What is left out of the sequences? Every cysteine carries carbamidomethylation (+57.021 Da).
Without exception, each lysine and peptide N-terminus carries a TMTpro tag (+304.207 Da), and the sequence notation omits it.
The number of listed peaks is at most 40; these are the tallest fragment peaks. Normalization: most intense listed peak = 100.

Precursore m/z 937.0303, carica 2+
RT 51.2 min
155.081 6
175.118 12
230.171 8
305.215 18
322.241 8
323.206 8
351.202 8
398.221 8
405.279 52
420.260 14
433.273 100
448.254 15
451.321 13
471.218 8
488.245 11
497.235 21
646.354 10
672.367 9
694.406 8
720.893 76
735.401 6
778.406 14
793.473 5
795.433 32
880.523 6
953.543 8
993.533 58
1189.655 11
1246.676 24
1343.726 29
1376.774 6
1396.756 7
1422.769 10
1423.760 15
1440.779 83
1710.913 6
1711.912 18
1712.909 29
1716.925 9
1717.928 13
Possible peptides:
  QPPGPVPTPPLPSER (99%)
Formula: C79[13C]7H138N20[15N]2O24
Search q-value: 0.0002
Protein's organism: Homo sapiens
Precursor neutral mass: 1872.046 Da
Residues the ladder does not order: P5-V6, P7-T8, P9-L11, P12-E14
Annotated peaks: 175.12 = y1 +R, 488.25 = y4 +PSE, 795.43 = y7 +PPL, 398.22 = y7(2+), 993.53 = y9 +PT, 1189.66 = y11 +PV, 1246.68 = y12 +G, 1343.73 = y13 +P, 672.37 = y13(2+), 1440.78 = y14 +P, 720.89 = y14(2+), 433.27 = b1 +Q, 880.52 = b6, 471.22 = y4-NH3, 778.41 = y7-NH3, 1422.77 = y14-H2O, 1423.76 = y14-NH3, 405.28 = a1, 155.08 = internal PG, 351.20 = internal PGPV, 448.25 = internal PPGPV, 305.22 = whole tag

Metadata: Material from Homo sapiens was analysed. Sample conditions: material: cells. Cleaved with trypsin. Note that fragmentation was by HCD.